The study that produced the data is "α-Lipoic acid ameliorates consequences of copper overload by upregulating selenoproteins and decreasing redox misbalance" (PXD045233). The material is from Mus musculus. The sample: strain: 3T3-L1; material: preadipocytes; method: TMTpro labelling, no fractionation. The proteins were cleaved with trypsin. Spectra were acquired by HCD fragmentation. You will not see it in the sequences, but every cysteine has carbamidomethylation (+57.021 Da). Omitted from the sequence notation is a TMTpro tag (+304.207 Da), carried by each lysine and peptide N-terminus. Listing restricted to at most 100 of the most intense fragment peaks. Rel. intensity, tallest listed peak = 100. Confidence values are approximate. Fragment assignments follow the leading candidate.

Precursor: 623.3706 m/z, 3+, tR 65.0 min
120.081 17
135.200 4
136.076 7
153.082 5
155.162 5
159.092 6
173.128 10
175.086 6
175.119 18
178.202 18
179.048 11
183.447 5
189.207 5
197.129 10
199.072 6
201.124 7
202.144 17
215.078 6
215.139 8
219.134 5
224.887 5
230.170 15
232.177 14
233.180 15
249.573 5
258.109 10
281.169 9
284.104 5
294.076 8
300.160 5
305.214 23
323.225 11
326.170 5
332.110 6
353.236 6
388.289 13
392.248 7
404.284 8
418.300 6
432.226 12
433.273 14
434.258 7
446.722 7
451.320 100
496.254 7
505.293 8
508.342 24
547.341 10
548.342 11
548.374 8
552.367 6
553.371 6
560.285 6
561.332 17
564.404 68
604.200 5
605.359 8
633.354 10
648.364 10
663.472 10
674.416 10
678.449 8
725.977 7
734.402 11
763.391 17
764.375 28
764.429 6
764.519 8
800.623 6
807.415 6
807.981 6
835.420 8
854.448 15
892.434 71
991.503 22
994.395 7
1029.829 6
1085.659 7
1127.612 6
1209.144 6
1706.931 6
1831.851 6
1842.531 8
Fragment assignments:
305.21,tag ion
332.11,SDE internal
433.27,b1
451.32,y1
561.33,b2
564.40,y2
648.36,b3
663.47,y3
763.39,b4
764.52,y4
892.43,b5
991.50,b6
Call: QQSDEVLTVIK
Posterior probability: 99%
Precursor error: -0.6 ppm | Share of listed intensity explained: 37%